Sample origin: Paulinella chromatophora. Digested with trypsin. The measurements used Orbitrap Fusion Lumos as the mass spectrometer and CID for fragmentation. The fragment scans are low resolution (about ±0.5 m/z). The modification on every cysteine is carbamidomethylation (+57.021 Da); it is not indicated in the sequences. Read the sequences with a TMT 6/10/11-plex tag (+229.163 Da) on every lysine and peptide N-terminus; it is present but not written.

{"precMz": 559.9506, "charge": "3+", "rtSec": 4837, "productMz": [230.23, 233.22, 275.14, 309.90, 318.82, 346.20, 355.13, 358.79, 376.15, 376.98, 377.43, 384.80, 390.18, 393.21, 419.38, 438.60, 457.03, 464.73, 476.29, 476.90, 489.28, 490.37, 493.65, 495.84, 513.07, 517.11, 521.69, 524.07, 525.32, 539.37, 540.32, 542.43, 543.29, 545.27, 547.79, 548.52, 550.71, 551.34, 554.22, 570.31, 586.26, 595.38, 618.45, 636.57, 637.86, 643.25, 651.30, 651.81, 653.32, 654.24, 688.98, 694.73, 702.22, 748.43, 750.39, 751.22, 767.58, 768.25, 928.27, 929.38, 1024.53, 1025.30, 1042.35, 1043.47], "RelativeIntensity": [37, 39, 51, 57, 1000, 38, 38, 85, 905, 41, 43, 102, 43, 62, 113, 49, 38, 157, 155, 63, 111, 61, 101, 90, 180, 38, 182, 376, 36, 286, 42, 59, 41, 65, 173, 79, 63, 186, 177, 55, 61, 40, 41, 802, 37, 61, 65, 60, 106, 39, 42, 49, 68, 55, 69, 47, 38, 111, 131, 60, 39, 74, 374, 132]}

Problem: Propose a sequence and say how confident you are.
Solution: FFEDCNPYK
Match confidence: 99%

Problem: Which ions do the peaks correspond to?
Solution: 318.82 y3++ | 376.15 y1 | 384.80 b4++ | 464.73 b5++ | 513.07 y6++ or b6-H2O++ | 521.69 b6++ | 524.07 b2 | 539.37 y2 | 540.32 y2 isotope | 554.22 parent-H2O+++ | 570.31 b7++ | 636.57 y3 | 651.30 y8++ | 653.32 b3 | 654.24 b3 isotope | 750.39 y4 | 768.25 b4 | 928.27 b5 | 929.38 b5 isotope | 1042.35 b6 | 1043.47 b6 isotope

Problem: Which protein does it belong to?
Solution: Phycobilisome linker polypeptide (cpcC, B1X535), residues 85 to 93.

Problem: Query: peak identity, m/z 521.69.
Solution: The ion observed at m/z 521.69 is b6++. It represents the first 6 residues (FFEDCN), charge 2+.

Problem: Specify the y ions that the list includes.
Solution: y1, y2, y3, y4 and y8.